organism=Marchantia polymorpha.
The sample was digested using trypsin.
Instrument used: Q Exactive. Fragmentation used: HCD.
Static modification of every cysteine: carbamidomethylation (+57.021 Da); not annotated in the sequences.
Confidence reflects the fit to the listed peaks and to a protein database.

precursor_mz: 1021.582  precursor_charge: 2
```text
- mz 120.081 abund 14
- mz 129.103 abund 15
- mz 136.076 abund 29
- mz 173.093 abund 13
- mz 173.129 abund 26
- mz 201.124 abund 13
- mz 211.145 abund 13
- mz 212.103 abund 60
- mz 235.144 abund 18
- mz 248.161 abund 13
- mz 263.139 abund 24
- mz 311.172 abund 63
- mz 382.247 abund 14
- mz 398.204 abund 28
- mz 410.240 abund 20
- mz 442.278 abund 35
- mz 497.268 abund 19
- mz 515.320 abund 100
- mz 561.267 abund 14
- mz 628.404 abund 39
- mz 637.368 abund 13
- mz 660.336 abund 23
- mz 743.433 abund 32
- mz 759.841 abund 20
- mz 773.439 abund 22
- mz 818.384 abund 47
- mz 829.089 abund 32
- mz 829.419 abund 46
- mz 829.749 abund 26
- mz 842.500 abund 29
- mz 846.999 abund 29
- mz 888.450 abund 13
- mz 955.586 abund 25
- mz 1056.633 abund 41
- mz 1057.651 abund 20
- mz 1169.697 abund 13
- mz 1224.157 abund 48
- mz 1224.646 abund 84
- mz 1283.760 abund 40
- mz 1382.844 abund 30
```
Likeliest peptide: VYSPNVVNLTLVDLPGLTK [near certain, 99%]
Mods: none | Formula: C94H156N22O28 | Calculated mass: 2041.1459 Da | Intensity explained: 55% | Termini: one end was not made by the enzyme | Order not shown by the fragments: V1-Y2, P4-N5, N8-L9, P15-L17, T18-K19
Marked peaks:
```text
- mz 120.081 abund 14 (n/a)
- mz 129.103 abund 15 (y1-H2O)
- mz 136.076 abund 29 (immonium Y)
- mz 173.093 abund 13 (n/a)
- mz 173.129 abund 26 (n/a)
- mz 201.124 abund 13 (n/a)
- mz 211.145 abund 13 (int(LP))
- mz 212.103 abund 60 (int(PN))
- mz 235.144 abund 18 (a2)
- mz 248.161 abund 13 (y2)
- mz 263.139 abund 24 (b2)
- mz 311.172 abund 63 (int(PNV))
- mz 382.247 abund 14 (n/a)
- mz 398.204 abund 28 (int(SPNV))
- mz 410.240 abund 20 (int(PNVV))
- mz 442.278 abund 35 (n/a)
- mz 497.268 abund 19 (n/a)
- mz 515.320 abund 100 (y5)
- mz 561.267 abund 14 (b5)
- mz 628.404 abund 39 (y6)
- mz 637.368 abund 13 (int(PNVVNL))
- mz 660.336 abund 23 (b6)
- mz 743.433 abund 32 (y7)
- mz 759.841 abund 20 (n/a)
- mz 773.439 abund 22 (n/a)
- mz 818.384 abund 47 (n/a)
- mz 829.089 abund 32 (n/a)
- mz 829.419 abund 46 (n/a)
- mz 829.749 abund 26 (n/a)
- mz 842.500 abund 29 (y8)
- mz 846.999 abund 29 (y16++)
- mz 888.450 abund 13 (n/a)
- mz 955.586 abund 25 (y9)
- mz 1056.633 abund 41 (y10)
- mz 1057.651 abund 20 (n/a)
- mz 1169.697 abund 13 (n/a)
- mz 1224.157 abund 48 (n/a)
- mz 1224.646 abund 84 (n/a)
- mz 1283.760 abund 40 (y12)
- mz 1382.844 abund 30 (n/a)
```